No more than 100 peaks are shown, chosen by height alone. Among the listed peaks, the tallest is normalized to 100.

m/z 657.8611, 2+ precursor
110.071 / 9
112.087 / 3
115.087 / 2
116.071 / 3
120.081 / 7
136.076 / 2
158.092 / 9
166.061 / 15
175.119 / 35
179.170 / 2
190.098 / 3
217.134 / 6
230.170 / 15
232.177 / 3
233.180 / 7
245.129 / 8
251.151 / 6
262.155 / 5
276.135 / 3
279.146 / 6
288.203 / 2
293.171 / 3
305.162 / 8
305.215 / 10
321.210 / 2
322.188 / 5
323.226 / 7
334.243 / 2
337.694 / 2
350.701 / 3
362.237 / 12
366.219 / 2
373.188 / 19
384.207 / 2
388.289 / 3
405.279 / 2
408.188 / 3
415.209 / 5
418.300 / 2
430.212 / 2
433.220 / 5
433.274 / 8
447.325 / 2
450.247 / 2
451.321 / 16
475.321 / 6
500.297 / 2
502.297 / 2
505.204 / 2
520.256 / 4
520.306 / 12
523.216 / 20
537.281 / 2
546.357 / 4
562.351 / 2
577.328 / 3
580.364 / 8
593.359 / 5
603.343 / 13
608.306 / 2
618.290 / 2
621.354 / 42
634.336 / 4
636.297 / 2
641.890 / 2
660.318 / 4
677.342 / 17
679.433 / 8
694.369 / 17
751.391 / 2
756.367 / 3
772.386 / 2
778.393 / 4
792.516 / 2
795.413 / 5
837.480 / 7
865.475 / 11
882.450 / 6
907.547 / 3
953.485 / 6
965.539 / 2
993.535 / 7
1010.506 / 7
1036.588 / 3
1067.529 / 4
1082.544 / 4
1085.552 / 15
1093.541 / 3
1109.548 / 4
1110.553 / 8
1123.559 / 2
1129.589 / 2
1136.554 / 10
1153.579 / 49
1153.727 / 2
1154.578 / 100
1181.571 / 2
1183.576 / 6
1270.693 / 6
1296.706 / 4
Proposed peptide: (tmtpro)-GASTPFQFR, near certain, 99%
Modified residues: a TMTpro tag on the N-terminus | Chemical formula: C54[13C]7H92N14[15N]2O16 | Calculated mass: 1313.7053 Da | Intensity explained: 38% | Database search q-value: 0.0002 | Organism: Mus musculus | Neutral mass: 1313.708 Da
Peak labels: 175.119 -> y1, 322.188 -> y2, 450.247 -> y3, 694.369 -> y5, 795.413 -> y6, 882.450 -> y7, 953.485 -> y8, 362.237 -> b1, 433.274 -> b2, 520.306 -> b3, 621.354 -> b4, 865.475 -> b6, 993.535 -> b7, 158.092 -> y1-NH3, 305.162 -> y2-NH3, 433.220 -> y3-NH3, 677.342 -> y5-NH3, 778.393 -> y6-NH3, 502.297 -> b3-H2O, 603.343 -> b4-H2O, 334.243 -> a1, 405.279 -> a2, 593.359 -> a4, 837.480 -> a6, 965.539 -> a7, 373.188 -> internal PFQ, 520.256 -> internal PFQF, 112.087 -> immonium R-NH3, 120.081 -> immonium F, 305.215 -> tag ion

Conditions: The sample was prepared from Mus musculus. Sample conditions: strain: C57BL/6J; genotype: wild type; mixed in run: ages 6, 15, 24 and 30 months. Enzymatic digestion was performed using trypsin. The instrument was Orbitrap Fusion Lumos.